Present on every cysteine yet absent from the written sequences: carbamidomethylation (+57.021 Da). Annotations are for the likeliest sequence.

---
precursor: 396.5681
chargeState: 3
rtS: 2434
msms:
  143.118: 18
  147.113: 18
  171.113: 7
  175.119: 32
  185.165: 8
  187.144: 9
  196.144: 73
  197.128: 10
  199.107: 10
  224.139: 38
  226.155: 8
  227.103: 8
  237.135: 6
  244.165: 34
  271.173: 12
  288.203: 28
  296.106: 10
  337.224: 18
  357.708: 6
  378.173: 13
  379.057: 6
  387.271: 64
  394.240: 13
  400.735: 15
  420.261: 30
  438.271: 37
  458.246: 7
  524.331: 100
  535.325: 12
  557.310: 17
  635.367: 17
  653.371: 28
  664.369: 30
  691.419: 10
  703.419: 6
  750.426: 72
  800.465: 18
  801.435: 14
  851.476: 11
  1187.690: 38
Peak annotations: 175.119 = y1 | 288.203 = y2 | 387.271 = y3 | 524.331 = y4 | 653.371 = y5 | 750.426 = y6 | 438.271 = b4 | 535.325 = b5 | 664.369 = b6 | 801.435 = b7 | 271.173 = y2-NH3 | 635.367 = y5-H2O | 224.139 = b2-H2O | 337.224 = b3-H2O | 420.261 = b4-H2O | 1187.690 = precursor | 197.128 = int(LT(-18.01)) | 199.107 = int(PE-CO) | 227.103 = int(PE) | 237.135 = int(HV)
Candidate: QLLT(-18.01)PEHVLR
ID confidence: 0.40
Other contenders: another sequence or form (prob. 0.60)

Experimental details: The material is from Homo sapiens. The sample: material: laser-microdissected glomeruli (FFPE kidney biopsy); clinical group: C3 glomerulonephritis. Cleaved with trypsin.